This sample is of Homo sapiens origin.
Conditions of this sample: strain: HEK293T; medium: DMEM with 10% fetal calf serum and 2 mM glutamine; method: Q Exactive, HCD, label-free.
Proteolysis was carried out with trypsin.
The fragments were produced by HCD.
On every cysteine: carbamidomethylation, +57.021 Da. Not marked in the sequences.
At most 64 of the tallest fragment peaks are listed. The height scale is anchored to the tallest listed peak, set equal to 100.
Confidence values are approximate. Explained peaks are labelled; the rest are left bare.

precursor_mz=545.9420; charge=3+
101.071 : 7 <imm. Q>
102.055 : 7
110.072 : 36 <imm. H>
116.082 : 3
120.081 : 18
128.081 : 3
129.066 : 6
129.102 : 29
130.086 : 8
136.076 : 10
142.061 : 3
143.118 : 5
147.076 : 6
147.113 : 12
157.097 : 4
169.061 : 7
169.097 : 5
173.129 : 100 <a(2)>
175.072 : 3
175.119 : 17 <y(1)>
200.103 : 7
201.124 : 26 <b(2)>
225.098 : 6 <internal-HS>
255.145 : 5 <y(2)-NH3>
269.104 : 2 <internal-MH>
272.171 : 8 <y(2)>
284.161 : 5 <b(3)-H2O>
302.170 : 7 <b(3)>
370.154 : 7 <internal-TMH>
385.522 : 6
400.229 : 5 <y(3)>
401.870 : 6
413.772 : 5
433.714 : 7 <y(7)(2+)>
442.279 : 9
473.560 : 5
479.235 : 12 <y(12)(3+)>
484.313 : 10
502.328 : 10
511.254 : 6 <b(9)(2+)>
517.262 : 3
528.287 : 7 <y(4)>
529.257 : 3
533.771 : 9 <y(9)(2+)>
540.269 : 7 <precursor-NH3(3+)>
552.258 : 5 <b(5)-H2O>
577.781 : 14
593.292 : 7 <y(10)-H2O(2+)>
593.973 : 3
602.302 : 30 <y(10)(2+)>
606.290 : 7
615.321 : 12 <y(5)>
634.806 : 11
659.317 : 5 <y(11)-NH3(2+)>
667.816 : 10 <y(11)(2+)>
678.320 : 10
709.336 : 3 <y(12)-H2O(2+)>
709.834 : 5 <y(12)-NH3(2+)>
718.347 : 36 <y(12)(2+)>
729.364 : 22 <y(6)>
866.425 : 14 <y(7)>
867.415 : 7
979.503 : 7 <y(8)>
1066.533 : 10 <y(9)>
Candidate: SLTMHSIHNSQQPR, 90%
Formula: C67H110N24O22S | Calculated monoisotopic mass: 1634.7947 Da | Bonds covered: 12 of 13